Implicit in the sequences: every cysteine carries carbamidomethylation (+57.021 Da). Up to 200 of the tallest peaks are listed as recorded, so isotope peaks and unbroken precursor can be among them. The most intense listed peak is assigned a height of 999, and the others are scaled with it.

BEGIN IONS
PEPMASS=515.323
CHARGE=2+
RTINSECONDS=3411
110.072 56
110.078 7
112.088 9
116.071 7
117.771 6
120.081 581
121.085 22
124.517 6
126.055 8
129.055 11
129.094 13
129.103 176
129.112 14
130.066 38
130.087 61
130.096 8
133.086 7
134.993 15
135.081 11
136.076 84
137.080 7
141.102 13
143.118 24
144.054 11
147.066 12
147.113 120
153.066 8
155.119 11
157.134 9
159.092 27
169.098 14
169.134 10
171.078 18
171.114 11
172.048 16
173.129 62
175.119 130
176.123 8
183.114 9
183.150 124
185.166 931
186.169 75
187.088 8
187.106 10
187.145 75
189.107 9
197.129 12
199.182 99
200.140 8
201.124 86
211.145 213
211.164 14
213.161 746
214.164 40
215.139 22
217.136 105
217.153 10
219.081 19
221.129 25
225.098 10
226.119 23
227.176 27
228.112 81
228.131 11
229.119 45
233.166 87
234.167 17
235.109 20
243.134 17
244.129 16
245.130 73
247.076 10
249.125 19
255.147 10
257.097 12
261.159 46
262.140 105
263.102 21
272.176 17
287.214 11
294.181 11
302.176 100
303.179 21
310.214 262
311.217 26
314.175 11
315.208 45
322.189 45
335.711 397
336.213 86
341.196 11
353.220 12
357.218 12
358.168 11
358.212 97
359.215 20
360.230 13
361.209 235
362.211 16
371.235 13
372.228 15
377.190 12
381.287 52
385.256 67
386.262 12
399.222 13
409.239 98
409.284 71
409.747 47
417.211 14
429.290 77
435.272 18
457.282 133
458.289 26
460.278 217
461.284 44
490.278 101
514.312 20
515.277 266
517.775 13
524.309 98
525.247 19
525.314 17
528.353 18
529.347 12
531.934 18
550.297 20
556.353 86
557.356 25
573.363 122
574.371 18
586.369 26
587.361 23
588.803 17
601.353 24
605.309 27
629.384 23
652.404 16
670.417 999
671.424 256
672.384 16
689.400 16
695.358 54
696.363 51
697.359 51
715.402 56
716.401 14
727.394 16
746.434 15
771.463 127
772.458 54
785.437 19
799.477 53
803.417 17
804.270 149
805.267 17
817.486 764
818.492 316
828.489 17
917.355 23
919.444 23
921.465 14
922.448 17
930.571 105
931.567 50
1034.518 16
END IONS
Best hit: VLFPLVVDK (confidence 99%)
Mods: none
Bond coverage: 8 of 8
Measured neutral mass: 1028.631 Da
Residues the ladder does not order: none
Matched peaks:
* 120.08 = F immonium
* 121.09 = F immonium isotope
* 129.10 = y1-H2O
* 130.09 = y1-NH3
* 147.11 = y1
* 183.15 = int PL-CO
* 185.17 = a2
* 186.17 = a2 isotope
* 211.15 = int PL
* 213.16 = b2
* 214.16 = b2 isotope
* 217.14 = int FP-CO
* 233.17 = int LF-CO
* 234.17 = int LF-CO isotope
* 244.13 = y2-H2O
* 245.13 = int FP
* 261.16 = int LF
* 262.14 = y2
* 310.21 = int PLV
* 311.22 = int PLV isotope
* 314.18 = int VVD
* 335.71 = y6 2+
* 336.21 = y6 2+ isotope
* 358.21 = int LFP
* 359.22 = int LFP isotope
* 360.23 = b3
* 361.21 = y3
* 362.21 = y3 isotope
* 409.28 = int PLVV
* 429.29 = a4
* 457.28 = b4
* 458.29 = b4 isotope
* 460.28 = y4
* 461.28 = y4 isotope
* 524.31 = int PLVVD
* 525.31 = int PLVVD isotope
* 573.36 = y5
* 574.37 = y5 isotope
* 652.40 = y6-H2O
* 670.42 = y6
* 671.42 = y6 isotope
* 799.48 = y7-H2O
* 817.49 = y7
* 818.49 = y7 isotope
* 930.57 = y8
* 931.57 = y8 isotope

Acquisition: The specimen is from Homo sapiens. Ion dissociation was performed by HCD.